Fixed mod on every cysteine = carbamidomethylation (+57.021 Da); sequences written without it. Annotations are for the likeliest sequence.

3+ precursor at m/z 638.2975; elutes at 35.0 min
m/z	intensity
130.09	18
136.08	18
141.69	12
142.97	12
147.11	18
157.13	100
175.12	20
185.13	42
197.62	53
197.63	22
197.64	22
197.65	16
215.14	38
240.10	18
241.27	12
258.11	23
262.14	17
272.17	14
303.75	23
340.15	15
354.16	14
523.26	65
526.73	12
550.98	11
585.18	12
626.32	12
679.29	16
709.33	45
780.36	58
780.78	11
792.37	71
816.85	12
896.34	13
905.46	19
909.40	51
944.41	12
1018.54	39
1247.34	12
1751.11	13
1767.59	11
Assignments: 175.12 y1 +R; 523.26 y4 +GYQ; 709.33 y6 +AD; 780.36 y7 +A; 909.40 y8 +E; 185.13 b2 +AL; 157.13 a2; 258.11 int(AAD); 136.08 Y immonium
Matches:
1. ALELDSSCKEAADGYQR	0.90
Chemical formula: C78H125N23O31S
Calculated monoisotopic mass: 1911.8633 Da
Explained intensity: 41%
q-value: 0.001
Protein's organism: Equus caballus
Precursor neutral mass: 1911.871 Da

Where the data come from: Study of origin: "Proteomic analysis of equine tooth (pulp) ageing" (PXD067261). Sample from Equus caballus. The sample: material: dental pulp of cheek tooth; extract: guanidine hydrochloride extract. The protease used was trypsin. Run on Q Exactive HF.